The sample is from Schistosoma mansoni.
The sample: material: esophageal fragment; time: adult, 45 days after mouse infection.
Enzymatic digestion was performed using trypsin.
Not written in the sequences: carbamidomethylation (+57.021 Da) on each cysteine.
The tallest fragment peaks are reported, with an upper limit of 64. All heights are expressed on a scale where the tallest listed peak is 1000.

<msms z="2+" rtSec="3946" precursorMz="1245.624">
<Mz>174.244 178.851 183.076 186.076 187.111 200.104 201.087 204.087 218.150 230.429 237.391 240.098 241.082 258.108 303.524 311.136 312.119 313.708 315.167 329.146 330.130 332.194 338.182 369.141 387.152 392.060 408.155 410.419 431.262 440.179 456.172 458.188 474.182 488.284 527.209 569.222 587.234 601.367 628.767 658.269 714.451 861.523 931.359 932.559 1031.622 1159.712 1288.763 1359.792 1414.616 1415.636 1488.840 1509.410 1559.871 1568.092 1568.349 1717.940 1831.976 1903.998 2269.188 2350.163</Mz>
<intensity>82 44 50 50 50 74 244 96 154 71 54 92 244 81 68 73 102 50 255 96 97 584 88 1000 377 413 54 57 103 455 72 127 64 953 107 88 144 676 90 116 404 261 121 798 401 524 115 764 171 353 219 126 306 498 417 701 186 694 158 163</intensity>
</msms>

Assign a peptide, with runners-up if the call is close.
EEQAEADGTAEAEKVAFLLGVNAK
Match confidence: near certain
Alternatives: none

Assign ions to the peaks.
183.076 is internal AE-H2O, 200.104 is internal QA, 201.087 is internal AE, 218.150 is y2, 240.098 is internal EQ-H2O, 241.082 is b2-H2O, 258.108 is internal EQ, 311.136 is internal EQA-H2O, 312.119 is internal EAE-H2O, 315.167 is y3-NH3, 329.146 is internal EQA, 330.130 is internal EAE, 332.194 is y3, 369.141 is b3-H2O, 387.152 is b3, 431.262 is y4, 440.179 is b4-H2O, 458.188 is b4, 488.284 is y5, 569.222 is b5-H2O, 587.234 is b5, 601.367 is y6, 658.269 is b6, 714.451 is y7, 861.523 is y8, 931.359 is b9, 932.559 is y9, 1031.622 is y10, 1159.712 is y11, 1288.763 is y12, 1359.792 is y13, 1488.840 is y14, 1559.871 is y15, 1717.940 is y17, 1903.998 is y19

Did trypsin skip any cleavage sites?
It contains 1, located after K14.

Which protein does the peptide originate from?
Paramyosin (A0A3Q0KIP4), residues 363 to 386 (not unique: other genes encoding it, 2).

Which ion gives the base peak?
m/z 369.141 is identified as b3-H2O, representing the first 3 residues (EEQ), charge 1+ after loss of water.

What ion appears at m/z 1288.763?
At m/z 1288.763 the ion is y12, which denotes the last 12 residues (EKVAFLLGVNAK), charge 1+.